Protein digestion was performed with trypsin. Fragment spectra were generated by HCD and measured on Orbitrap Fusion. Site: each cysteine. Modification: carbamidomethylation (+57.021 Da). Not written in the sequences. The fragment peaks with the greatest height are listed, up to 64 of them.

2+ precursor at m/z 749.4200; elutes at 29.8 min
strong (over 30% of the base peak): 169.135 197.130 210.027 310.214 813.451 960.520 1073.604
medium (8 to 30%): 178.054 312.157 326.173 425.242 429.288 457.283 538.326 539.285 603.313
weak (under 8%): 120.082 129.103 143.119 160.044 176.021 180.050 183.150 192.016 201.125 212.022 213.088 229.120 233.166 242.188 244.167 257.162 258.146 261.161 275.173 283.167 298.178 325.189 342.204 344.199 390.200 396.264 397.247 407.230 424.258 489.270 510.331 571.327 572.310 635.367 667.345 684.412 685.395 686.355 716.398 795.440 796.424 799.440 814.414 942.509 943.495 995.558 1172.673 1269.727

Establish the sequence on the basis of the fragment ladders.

Precursor: m/z 749.4200; charge: 2+; neutral mass: 1496.825 Da.

Series: y; read from: C-terminus; start: water plus a proton (19.018):
y2 275.173: +256.155 = perhaps K + Q (order unknown)
y3 390.200: +115.027 = D
y4 489.270: +99.070 = V
y5 603.313: +114.043 = N
y6 716.398: +113.085 = L/I
y7 813.451: +97.053 = P
y8 960.520: +147.069 = F
y9 1073.604: +113.084 = L/I
y10 1172.673: +99.069 = V
y11 1269.727: +97.054 = P
Interval from the last y ion to the full peptide (MH+): 228.11 = perhaps D + L/I, or E + V, or M + P, or N + N (order unknown)

b series, reading in from the N-terminus, initial value a proton (1.007):
b2 229.120: +228.113 = perhaps D + L/I, or E + V, or M + P (order unknown)
b3 326.173: +97.053 = P
b4 425.242: +99.069 = V
b5 538.326: +113.084 = L/I
b6 685.395: +147.069 = F

Putting the steps together: [gap 228.113]PVLFPLNVD[gap 256.155]. This is not a full sequence. L = Leu or Ile.

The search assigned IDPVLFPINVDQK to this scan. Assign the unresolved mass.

228.113 Da is ID, whose residues add up to 228.111.
256.155 Da is QK, whose residues add up to 256.154.
Peptide mass: 1496.824 Da (calculated).

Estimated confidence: 99%
Peak labels:
Imm-F	120.08
y1-H2O	129.10
internal PV-CO	169.14
internal PV	197.13
a2	201.13
internal DP	213.09
b2	229.12
internal LF-CO	233.17
y2-H2O	257.16
y2-NH3	258.15
internal LF	261.16
y2	275.17
a3	298.18
internal PVL	310.21
internal DPV	312.16
internal PIN	325.19
b3	326.17
y3	390.20
a4	397.25
y7++	407.23
internal PINV	424.26
b4	425.24
internal PVLF	457.28
y4	489.27
a5	510.33
b5	538.33
internal PINVD	539.29
y5	603.31
y11++	635.37
internal PINVDQ	667.35
b6	685.40
y6	716.40
y7-H2O	795.44
y7-NH3	796.42
y7	813.45
y8-H2O	942.51
y8-NH3	943.50
y8	960.52
y9	1073.60
y10	1172.67
y11	1269.73